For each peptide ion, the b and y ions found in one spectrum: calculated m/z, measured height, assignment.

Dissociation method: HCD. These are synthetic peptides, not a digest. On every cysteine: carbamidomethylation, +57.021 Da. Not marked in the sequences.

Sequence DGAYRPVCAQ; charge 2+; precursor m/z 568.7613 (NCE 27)
* 147.076|1000 (y1)
* 173.056|280 (b2)
* 218.114|680 (y2)
* 244.093|330 (b3)
* 378.144|390 (y3)
* 380.193|20 (b7^2)
* 407.156|40 (b4)
* 447.219|20 (y7^2)
* 460.208|300 (b8^2)
* 482.737|30 (y8^2)
* 495.727|200 (b9^2)
* 511.248|20 (y9^2)
* 563.257|470 (b5)
* 574.265|340 (y5)
* 660.310|10 (b6)
* 730.366|290 (y6)
* 759.378|610 (b7)
* 893.430|400 (y7)
* 919.409|620 (b8)
* 964.467|50 (y8)
* 990.446|850 (b9)

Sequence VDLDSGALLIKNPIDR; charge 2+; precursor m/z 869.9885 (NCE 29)
* 175.119|516 (y1)
* 215.103|194 (b2)
* 328.187|65 (b3)
* 443.214|161 (b4)
* 500.283|548 (y4)
* 541.340|65 (y9^2)
* 605.369|161 (y11^2)
* 614.326|645 (y5)
* 648.885|613 (y12^2)
* 658.304|258 (b7)
* 706.399|355 (y13^2)
* 742.421|903 (y6)
* 762.941|871 (y14^2)
* 771.388|323 (b8)
* 820.454|323 (y15^2)
* 855.505|1000 (y7)
* 884.472|194 (b9)
* 968.589|1000 (y8)
* 997.556|129 (b10)
* 1081.673|581 (y9)
* 1152.710|226 (y10)
* 1209.731|387 (y11)
* 1239.694|97 (b12)
* 1296.763|323 (y12)
* 1411.790|355 (y13)
* 1564.858|97 (b15)
* 1639.901|65 (y15)

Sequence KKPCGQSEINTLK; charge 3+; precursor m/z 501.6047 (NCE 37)
* 129.102|1000 (b2^2)
* 147.113|520 (y1)
* 257.197|130 (b2)
* 260.197|320 (y2)
* 286.155|290 (b5^2)
* 350.184|20 (b6^2)
* 354.250|20 (b3)
* 361.245|320 (y3)
* 393.700|20 (b7^2)
* 458.221|80 (b8^2)
* 475.287|540 (y4)
* 514.281|30 (b4)
* 514.763|50 (b9^2)
* 571.785|50 (b10^2)
* 575.282|10 (y10^2)
* 588.372|540 (y5)
* 622.309|30 (b11^2)
* 623.808|80 (y11^2)
* 678.851|20 (b12^2)
* 687.856|50 (y12^2)
* 717.414|210 (y6)
* 804.446|440 (y7)
* 932.505|20 (y8)
* 989.526|70 (y9)
* 1028.519|20 (b9)
* 1149.557|50 (y10)

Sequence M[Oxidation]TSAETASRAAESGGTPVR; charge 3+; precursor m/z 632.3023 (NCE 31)
* 175.119|70 (y1)
* 249.090|330 (b2)
* 336.122|40 (b3)
* 371.240|40 (y3)
* 472.288|20 (y4)
* 511.732|20 (b10^2)
* 529.309|70 (y5)
* 547.251|20 (b11^2)
* 550.794|30 (y11^2)
* 586.331|70 (y6)
* 594.310|90 (y12^2)
* 629.829|170 (y13^2)
* 673.363|140 (y7)
* 680.352|510 (y14^2)
* 744.874|510 (y15^2)
* 780.392|580 (y16^2)
* 802.405|100 (y8)
* 823.908|1000 (y17^2)
* 873.442|30 (y9)
* 874.432|240 (y18^2)

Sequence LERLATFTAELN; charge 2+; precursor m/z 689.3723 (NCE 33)
* 133.061|450 (y1)
* 243.134|60 (b2)
* 246.145|350 (y2)
* 375.187|20 (y3)
* 399.235|40 (b3)
* 416.240|20 (b7^2)
* 446.225|10 (y4)
* 466.764|100 (b8^2)
* 502.282|80 (b9^2)
* 512.319|20 (b4)
* 566.803|50 (b10^2)
* 583.356|100 (b5)
* 684.404|90 (b6)
* 831.472|160 (b7)
* 932.520|190 (b8)
* 1003.557|300 (b9)
* 1132.600|1000 (b10)
* 1245.684|100 (b11)

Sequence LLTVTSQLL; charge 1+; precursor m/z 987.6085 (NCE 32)
* 132.102|153 (y1)
* 227.175|778 (b2)
* 245.186|125 (y2)
* 328.223|1000 (b3)
* 373.245|111 (y3)
* 427.292|208 (b4)
* 528.339|278 (b5)
* 561.324|111 (y5)
* 615.371|69 (b6)
* 743.430|208 (b7)
* 856.514|139 (b8)

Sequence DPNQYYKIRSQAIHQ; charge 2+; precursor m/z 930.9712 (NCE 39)
* 147.076|340 (y1)
* 213.087|170 (b2)
* 284.135|1000 (y2)
* 327.130|280 (b3)
* 397.219|80 (y3)
* 455.188|310 (b4)
* 468.257|100 (y4)
* 618.252|130 (b5)
* 683.347|80 (y6)
* 732.865|40 (b12^2)
* 781.315|40 (b6)
* 839.448|200 (y7)
* 873.458|50 (y14^2)
* 952.532|140 (y8)
* 1080.627|250 (y9)
* 1243.691|380 (y10)
* 1393.686|40 (b11)
* 1406.754|270 (y11)
* 1464.723|50 (b12)
* 1577.807|50 (b13)
* 1648.855|60 (y13)

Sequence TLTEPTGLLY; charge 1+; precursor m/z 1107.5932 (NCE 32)
* 215.139|220 (b2)
* 295.165|70 (y2)
* 316.187|110 (b3)
* 445.229|100 (b4)
* 643.330|60 (b6)
* 663.371|1000 (y6)
* 700.351|90 (b7)
* 813.435|200 (b8)